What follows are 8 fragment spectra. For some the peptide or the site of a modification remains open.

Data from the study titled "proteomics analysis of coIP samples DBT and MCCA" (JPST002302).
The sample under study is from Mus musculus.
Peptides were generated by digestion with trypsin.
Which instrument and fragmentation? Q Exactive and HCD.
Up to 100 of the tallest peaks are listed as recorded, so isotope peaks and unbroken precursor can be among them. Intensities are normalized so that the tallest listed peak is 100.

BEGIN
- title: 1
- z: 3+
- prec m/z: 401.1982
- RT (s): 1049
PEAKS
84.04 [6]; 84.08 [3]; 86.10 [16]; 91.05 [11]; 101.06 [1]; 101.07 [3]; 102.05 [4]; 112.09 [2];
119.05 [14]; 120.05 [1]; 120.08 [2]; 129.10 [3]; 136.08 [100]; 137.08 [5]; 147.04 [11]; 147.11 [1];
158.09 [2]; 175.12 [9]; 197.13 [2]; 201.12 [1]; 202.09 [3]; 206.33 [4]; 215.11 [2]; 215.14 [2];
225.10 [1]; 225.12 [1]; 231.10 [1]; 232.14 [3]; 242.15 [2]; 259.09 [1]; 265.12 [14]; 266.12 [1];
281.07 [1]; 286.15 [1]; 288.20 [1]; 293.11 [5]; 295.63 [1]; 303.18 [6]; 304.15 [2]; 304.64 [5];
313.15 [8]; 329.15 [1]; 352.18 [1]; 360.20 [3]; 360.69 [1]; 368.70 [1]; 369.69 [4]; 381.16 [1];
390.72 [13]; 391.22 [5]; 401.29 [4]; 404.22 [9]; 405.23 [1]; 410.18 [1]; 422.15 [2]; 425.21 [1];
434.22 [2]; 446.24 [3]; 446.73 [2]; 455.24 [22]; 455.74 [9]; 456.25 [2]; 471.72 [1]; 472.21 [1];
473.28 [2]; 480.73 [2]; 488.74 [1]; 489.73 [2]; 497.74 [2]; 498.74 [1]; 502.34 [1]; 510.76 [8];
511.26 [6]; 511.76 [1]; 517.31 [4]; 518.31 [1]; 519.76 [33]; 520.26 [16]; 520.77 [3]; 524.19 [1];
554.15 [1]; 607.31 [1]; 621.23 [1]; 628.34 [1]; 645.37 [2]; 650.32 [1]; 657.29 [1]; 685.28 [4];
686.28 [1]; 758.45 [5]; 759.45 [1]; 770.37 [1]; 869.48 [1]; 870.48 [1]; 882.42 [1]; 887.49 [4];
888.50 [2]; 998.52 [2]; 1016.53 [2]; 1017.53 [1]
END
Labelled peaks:
175.12 → y1
232.14 → y2
303.18 → y3
404.22 → y4
517.31 → y5
645.37 → y6
758.45 → y7
455.24 → y8^2
519.76 → y9^2
293.11 → b2
685.28 → b5
158.09 → y1-NH3
215.11 → y2-NH3
286.15 → y3-NH3
628.34 → y6-NH3
446.24 → y8-H2O^2
446.73 → y8-NH3^2
510.76 → y9-H2O^2
265.12 → a2
657.29 → a5
197.13 → IT-H2O internal
215.14 → IT internal
242.15 → LQ internal
281.07 → EE(na) internal
84.04 → imm(E-H2O)
86.10 → imm(L/I)
101.07 → imm(Q)
102.05 → imm(E)
112.09 → imm(R-NH3)
136.08 → imm(Y)
137.08 → imm(Y)+i
266.12 → a2+i
405.23 → y4+i
455.74 → y8^2+i
456.25 → y8^2+2i
511.26 → y9-H2O^2+i
511.76 → y9-H2O^2+2i
518.31 → y5+i
520.26 → y9^2+i
520.77 → y9^2+2i
686.28 → b5+i
759.45 → y7+i
Putative IDs:
1. YEELQITAGR, carrying a sodium ion in place of a proton (+21.982 Da) at an undetermined site (high, 90%)

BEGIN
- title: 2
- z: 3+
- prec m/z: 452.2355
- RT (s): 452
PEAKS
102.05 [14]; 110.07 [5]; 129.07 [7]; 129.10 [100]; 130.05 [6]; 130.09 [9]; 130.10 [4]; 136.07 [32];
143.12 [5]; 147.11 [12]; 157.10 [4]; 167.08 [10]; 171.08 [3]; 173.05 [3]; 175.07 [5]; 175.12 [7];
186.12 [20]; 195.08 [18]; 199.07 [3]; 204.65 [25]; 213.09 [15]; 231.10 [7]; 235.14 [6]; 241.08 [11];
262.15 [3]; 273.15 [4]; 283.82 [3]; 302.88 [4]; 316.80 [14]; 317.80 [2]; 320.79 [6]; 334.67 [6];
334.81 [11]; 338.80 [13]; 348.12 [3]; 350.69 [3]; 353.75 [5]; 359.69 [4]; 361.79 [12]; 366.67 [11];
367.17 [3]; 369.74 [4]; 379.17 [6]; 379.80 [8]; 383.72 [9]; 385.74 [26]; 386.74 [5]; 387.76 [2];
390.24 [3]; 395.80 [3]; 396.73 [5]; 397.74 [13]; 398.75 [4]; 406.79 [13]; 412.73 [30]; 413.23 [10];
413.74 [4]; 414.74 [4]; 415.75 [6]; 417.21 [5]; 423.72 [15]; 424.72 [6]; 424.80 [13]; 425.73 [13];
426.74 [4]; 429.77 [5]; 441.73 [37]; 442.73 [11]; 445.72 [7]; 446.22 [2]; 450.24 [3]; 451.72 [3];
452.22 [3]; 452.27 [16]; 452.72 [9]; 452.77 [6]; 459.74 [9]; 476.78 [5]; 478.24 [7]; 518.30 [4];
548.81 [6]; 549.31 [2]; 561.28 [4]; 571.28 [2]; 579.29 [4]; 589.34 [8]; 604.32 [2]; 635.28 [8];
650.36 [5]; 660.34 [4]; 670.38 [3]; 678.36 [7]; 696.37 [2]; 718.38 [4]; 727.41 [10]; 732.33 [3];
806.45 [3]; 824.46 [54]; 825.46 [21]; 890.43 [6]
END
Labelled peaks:
147.11 → y1
670.38 → y6
727.41 → y7
824.46 → y8
412.73 → y8^2
476.78 → y9^2
548.81 → y11^2
129.10 → y1-H2O
130.09 → y1-NH3
806.45 → y8-H2O
604.32 → y12-H2O^2
241.08 → b2-H2O
102.05 → a1
231.10 → a2
273.15 → SGK internal
379.17 → PGAH(ox) internal
478.24 → PGAH(ox)V internal
579.29 → PGAH(ox)VT internal
110.07 → imm(H)
130.10 → y1-H2O+i
413.23 → y8^2+i
413.74 → y8^2+2i
549.31 → y11^2+i
825.46 → y8+i
Putative IDs:
1. EESGKPGAH(ox)VTVK (moderate, 70%)
2. something else (very low, 30%)

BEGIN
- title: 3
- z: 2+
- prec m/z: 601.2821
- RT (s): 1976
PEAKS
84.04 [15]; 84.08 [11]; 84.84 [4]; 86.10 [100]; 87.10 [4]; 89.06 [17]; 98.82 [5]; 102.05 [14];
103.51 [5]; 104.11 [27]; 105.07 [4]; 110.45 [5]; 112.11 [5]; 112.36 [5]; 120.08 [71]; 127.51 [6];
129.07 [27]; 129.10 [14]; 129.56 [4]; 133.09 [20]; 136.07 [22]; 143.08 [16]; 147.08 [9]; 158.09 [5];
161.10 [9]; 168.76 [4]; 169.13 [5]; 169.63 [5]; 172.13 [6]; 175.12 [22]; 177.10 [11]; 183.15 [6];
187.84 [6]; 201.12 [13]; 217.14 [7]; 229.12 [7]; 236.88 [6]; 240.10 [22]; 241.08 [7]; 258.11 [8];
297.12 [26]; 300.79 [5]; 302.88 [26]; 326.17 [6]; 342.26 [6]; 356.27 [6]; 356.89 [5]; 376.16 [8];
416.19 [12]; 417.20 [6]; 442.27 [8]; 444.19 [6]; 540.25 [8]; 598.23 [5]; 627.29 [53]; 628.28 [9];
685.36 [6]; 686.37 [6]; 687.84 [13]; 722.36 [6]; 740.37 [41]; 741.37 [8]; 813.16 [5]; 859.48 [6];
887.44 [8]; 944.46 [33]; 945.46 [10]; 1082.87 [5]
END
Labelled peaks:
175.12 → y1
540.25 → y3
627.29 → y4
740.37 → y5
887.44 → y6
944.46 → y7
258.11 → b2
158.09 → y1-NH3
722.36 → y5-H2O
240.10 → b2-H2O
241.08 → b2-NH3
297.12 → b3-H2O
444.19 → b4-H2O
102.05 → a1
201.12 → LS internal
84.04 → imm(E-H2O)
86.10 → imm(L/I)
120.08 → imm(F)
136.07 → imm(Y)
87.10 → imm(L/I)+i
628.28 → y4+i
741.37 → y5+i
945.46 → y7+i
Putative IDs:
1. EQGFLSYW(ox)R (moderate, 75%)
2. something else (very low, 25%)

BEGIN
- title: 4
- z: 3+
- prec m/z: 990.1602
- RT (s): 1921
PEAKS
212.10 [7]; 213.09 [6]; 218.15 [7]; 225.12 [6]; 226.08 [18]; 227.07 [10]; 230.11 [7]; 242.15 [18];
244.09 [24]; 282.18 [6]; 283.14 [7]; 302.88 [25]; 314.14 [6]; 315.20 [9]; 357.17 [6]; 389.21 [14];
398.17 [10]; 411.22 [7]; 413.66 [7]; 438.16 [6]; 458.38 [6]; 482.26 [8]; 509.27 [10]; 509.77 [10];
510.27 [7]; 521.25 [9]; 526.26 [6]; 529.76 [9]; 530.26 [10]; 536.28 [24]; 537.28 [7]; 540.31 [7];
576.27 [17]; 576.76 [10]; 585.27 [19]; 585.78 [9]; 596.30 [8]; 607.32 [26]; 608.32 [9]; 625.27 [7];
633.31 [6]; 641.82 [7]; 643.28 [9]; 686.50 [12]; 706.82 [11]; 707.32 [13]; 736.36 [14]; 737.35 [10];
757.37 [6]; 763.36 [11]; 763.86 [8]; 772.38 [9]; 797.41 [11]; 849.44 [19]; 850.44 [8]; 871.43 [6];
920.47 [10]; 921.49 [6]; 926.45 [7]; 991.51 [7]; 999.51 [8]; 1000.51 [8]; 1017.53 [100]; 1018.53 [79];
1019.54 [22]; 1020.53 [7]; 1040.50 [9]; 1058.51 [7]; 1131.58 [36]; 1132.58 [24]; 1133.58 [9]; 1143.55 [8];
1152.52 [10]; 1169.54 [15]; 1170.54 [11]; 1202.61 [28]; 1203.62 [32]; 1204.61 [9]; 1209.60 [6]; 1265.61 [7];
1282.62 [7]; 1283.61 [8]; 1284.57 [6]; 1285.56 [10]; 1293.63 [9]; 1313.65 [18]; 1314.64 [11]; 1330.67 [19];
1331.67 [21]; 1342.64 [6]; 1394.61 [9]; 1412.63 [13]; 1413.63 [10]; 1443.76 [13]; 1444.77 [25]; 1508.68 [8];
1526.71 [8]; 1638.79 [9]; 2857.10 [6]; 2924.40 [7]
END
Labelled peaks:
218.15 → y2
389.21 → y4
536.28 → y5
607.32 → y6
736.36 → y7
849.44 → y8
920.47 → y9
1017.53 → y10
509.27 → y10^2
1131.58 → y11
1202.61 → y12
1330.67 → y13
1443.76 → y14
244.09 → b2
1040.50 → b10
1169.54 → b11
585.27 → b11^2
1284.57 → b12
1412.63 → b13
706.82 → b13^2
763.36 → b14^2
1638.79 → b15
999.51 → y10-H2O
1000.51 → y10-NH3
1313.65 → y13-NH3
226.08 → b2-H2O
227.07 → b2-NH3
438.16 → b4-H2O
1152.52 → b11-NH3
576.27 → b11-H2O^2
576.76 → b11-NH3^2
1394.61 → b13-H2O
1508.68 → b14-NH3
212.10 → NP internal
213.09 → PN(deam) internal
242.15 → QI internal
282.18 → PAL internal
283.14 → ANP internal
314.14 → QAN internal
357.17 → DQI internal
398.17 → NPN(deam)A internal
411.22 → PALE internal
482.26 → PALEA internal
526.26 → PN(deam)ANK internal
509.77 → y10^2+i
510.27 → y10^2+2i
537.28 → y5+i
585.78 → b11^2+i
608.32 → y6+i
707.32 → b13^2+i
763.86 → b14^2+i
1018.53 → y10+i
1019.54 → y10+2i
1132.58 → y11+i
1133.58 → y11+2i
1170.54 → b11+i
1203.62 → y12+i
1314.64 → y13-NH3+i
1331.67 → y13+i
Putative IDs:
1. ENPN(deam)ANKGTLEDQIIQANPALEAFGNAK (high, 90%)

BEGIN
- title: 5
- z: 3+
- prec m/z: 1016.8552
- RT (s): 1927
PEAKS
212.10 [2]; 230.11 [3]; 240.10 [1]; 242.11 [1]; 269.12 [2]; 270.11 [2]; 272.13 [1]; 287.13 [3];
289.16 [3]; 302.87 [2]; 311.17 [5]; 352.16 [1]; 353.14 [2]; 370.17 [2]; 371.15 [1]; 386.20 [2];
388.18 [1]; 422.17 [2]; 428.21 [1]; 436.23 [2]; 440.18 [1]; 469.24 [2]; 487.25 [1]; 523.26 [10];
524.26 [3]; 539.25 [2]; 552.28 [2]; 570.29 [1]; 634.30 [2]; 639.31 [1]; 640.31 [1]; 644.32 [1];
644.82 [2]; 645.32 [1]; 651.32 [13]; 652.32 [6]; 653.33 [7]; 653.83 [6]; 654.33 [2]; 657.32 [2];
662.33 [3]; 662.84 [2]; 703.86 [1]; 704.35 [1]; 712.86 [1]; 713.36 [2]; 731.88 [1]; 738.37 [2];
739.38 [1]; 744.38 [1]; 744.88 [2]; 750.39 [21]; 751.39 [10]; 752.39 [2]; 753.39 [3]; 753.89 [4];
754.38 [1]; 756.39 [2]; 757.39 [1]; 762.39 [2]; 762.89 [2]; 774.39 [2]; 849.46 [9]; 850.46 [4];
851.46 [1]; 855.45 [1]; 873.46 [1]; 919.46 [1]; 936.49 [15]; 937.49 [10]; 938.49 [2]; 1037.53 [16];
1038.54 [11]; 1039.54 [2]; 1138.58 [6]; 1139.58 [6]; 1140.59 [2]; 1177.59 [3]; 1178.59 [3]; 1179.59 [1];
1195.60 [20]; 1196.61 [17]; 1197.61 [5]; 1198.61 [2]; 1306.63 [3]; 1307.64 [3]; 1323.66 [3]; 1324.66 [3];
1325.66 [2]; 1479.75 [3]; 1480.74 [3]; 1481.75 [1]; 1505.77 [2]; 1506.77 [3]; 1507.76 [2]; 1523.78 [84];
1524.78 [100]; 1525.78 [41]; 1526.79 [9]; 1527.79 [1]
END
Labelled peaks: -
Putative IDs: no confident match

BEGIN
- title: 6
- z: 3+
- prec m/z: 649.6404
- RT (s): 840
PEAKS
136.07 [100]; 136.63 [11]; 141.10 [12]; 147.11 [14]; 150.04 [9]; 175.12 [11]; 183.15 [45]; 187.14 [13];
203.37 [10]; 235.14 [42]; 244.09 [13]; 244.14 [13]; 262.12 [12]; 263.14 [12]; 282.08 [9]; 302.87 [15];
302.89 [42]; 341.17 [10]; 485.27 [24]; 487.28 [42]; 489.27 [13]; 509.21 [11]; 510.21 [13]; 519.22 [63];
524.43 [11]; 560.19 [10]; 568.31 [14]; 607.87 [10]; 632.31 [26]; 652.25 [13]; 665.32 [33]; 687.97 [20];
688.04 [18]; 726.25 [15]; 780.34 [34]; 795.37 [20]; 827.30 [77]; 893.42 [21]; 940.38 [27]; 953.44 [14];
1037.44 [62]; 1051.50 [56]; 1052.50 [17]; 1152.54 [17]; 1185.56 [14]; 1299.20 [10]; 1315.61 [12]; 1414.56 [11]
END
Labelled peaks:
147.11 → y1
665.32 → y4
780.34 → y5
893.42 → y6
1051.50 → y8
1152.54 → y9
1315.61 → y10
485.27 → b5
632.31 → b6
795.37 → b7
953.44 → b9
487.28 → y3-H2O
568.31 → b6-CH4SO
244.09 → GAD internal
136.07 → imm(Y)
1052.50 → y8+i
Putative IDs:
1. KGADIM(ox)YTGTLDC(cam)W(ox)RK (moderate, 70%)
2. something else (very low, 30%)

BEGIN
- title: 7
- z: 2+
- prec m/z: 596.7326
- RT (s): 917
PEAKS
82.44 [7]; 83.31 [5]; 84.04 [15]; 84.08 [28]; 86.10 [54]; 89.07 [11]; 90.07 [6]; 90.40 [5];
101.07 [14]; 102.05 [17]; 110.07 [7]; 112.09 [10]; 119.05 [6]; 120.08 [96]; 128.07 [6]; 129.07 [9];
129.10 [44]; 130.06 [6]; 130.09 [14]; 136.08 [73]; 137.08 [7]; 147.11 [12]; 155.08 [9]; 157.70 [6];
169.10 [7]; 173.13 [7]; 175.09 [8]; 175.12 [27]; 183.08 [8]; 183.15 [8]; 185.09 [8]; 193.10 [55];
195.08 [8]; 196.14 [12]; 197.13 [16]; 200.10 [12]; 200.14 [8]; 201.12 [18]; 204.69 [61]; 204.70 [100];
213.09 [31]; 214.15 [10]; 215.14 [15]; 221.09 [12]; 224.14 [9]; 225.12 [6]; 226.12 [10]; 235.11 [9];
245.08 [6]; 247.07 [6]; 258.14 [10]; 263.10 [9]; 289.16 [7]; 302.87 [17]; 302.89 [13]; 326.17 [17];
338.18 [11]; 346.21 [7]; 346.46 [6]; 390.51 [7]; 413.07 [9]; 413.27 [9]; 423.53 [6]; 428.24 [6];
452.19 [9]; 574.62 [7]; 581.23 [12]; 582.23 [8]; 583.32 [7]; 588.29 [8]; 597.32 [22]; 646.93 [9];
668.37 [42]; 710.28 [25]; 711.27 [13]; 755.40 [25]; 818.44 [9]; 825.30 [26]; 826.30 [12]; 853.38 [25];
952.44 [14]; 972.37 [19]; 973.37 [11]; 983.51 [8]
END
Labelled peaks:
175.12 → y1
289.16 → y2
452.19 → y3
581.23 → y4
710.28 → y5
825.30 → y6
972.37 → y7
221.09 → b2
193.10 → a2
84.04 → imm(E-H2O)
102.05 → imm(E)
112.09 → imm(R-NH3)
120.08 → imm(F)
136.08 → imm(Y)
137.08 → imm(Y)+i
582.23 → y4+i
826.30 → y6+i
973.37 → y7+i
Putative IDs:
1. GYFDEEM(diox)NR (moderate, 75%)
2. something else (very low, 25%)

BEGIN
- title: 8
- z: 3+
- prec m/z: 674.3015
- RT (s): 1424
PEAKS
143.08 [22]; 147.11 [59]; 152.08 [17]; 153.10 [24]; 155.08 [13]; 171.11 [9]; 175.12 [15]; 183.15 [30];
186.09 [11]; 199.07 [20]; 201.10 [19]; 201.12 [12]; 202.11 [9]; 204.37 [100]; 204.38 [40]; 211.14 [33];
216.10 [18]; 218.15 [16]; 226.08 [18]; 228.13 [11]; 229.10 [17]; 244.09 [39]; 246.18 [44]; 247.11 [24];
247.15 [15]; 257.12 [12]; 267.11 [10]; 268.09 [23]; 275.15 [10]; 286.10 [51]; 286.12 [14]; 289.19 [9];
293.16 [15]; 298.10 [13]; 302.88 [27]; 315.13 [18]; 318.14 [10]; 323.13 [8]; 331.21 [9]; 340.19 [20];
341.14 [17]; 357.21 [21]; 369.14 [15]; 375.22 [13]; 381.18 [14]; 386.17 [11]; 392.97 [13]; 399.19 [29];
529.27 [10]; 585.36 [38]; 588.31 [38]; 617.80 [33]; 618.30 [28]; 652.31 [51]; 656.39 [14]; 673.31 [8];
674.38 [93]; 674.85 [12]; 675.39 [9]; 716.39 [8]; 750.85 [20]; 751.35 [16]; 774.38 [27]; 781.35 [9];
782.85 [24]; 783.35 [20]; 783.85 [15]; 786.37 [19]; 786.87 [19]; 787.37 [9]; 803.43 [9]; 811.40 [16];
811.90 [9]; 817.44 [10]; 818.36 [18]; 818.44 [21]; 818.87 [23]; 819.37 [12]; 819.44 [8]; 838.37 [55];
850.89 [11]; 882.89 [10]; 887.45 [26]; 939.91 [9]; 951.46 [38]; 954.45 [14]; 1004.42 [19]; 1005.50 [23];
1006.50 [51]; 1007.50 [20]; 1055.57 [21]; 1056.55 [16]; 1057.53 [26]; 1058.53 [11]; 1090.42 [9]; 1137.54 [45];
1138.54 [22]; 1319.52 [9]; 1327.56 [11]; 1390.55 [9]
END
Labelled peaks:
147.11 → y1
246.18 → y2
375.22 → y3
585.36 → y5
656.39 → y6
803.43 → y7
954.45 → y8
782.85 → y13^2
818.36 → y14^2
882.89 → y15^2
939.91 → y16^2
143.08 → b2
257.12 → b3
386.17 → b4
357.21 → y3-H2O
750.85 → y13-CH4SO^2
786.37 → y14-CH4SO^2
850.89 → y15-CH4SO^2
369.14 → b4-NH3
751.35 → y13-CH4SO^2+i
783.35 → y13^2+i
783.85 → y13^2+2i
786.87 → y14-CH4SO^2+i
787.37 → y14-CH4SO^2+2i
818.87 → y14^2+i
819.37 → y14^2+2i
Putative IDs:
1. AANEAGYFNEEM(ox)APIEVK plus a sodium ion in place of a proton (+21.982 Da), site not determined (high, 90%)